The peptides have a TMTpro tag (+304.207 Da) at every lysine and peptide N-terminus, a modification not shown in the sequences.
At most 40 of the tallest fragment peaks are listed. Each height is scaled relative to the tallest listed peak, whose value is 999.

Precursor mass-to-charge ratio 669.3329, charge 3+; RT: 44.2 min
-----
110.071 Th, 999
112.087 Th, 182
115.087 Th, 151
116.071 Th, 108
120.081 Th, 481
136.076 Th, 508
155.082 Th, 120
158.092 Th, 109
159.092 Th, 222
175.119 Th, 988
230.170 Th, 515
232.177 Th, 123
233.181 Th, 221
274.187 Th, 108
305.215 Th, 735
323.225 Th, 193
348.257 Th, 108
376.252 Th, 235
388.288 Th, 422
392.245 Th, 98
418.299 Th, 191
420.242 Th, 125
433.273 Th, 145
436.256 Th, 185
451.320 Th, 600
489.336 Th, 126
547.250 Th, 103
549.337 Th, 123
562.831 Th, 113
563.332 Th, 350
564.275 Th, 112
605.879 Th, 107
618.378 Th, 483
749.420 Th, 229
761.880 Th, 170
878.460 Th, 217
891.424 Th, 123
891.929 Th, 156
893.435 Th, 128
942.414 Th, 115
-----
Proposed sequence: DM(+15.99)IREVCGFAPYER
Confidence: high
Other candidates: nothing close
Calculated mass: 2004.9722 Da
Mass error: +2.3 ppm
Bonds covered: 4 of 13
Protein's organism: Homo sapiens
Precursor neutral mass: 2004.977 Da
Order not shown by the fragments: M2-V6, C7-A10, P11-E13
Peak assignments: immonium R-NH3 = 112.087 | immonium F = 120.081 | immonium Y = 136.076 | y1-NH3+ = 158.092 | y1+ = 175.119 | intact tag = 305.215 | a1+ = 392.245 | b1+ = 420.242 | y4-NH3+ = 547.250 | y4+ = 564.275 | b11-NH3++ = 761.880 | y8+ = 942.414

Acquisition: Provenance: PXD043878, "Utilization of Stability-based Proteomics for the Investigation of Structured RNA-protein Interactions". Biological source: Homo sapiens. Experimental condition: strain: LNCaP; material: nuclear lysate. The protease here was trypsin. The peptide ions were fragmented by HCD; the mass spectrometer was Orbitrap Exploris 480.